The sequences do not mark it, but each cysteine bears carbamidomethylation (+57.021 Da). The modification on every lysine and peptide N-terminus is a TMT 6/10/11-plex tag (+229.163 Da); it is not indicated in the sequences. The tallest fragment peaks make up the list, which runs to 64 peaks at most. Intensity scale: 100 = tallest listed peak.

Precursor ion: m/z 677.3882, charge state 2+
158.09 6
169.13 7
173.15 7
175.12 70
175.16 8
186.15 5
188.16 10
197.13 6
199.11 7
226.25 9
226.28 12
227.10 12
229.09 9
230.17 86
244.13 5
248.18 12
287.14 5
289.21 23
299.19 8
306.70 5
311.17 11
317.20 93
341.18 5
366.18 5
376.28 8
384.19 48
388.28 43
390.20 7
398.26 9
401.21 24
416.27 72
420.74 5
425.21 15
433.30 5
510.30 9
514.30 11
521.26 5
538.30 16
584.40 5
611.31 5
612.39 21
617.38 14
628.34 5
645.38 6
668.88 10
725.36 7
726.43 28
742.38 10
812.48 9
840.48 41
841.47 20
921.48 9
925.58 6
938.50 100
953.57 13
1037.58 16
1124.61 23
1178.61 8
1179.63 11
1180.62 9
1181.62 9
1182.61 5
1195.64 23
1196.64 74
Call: SVPVNNLPER (99%)
Precursor mass error: +0.3 ppm
Intensity explained: 72%
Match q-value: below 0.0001
From protein: Centromere protein F (CENPF, P49454)
Location: 3069-3078
Measured neutral mass: 1352.762 Da
Interpreted peaks: 158.09 y1-NH3; 169.13 VP-CO internal; 175.12 y1; 197.13 VP internal; 199.11 PE-CO internal; 227.10 PE internal; 229.09 NN internal; 230.17 tag ion; 287.14 y2-NH3; 289.21 a1; 311.17 PVN internal; 317.20 b1; 384.19 y3-NH3; 388.28 a2; 398.26 b2-H2O; 401.21 y3; 416.27 b2; 425.21 PVNN internal; 514.30 y4; 538.30 PVNNL internal; 584.40 a4; 611.31 y5-NH3; 612.39 b4; 628.34 y5; 668.88 prec-NH3++; 725.36 y6-NH3; 726.43 b5; 742.38 y6; 812.48 a6; 840.48 b6; 921.48 y8-NH3; 938.50 y8; 953.57 b7; 1037.58 y9

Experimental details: The sample derives from Homo sapiens. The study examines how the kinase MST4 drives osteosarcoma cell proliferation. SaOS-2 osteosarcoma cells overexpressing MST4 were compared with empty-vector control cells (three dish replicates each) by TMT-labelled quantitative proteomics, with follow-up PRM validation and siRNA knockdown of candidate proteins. Experimental condition: strain: SaOS-2; material: osteosarcoma cells; tmt mix: MST4 overexpression and empty vector control, three replicates each. For digestion, trypsin was used. Fragmentation: HCD; instrument: Orbitrap Fusion.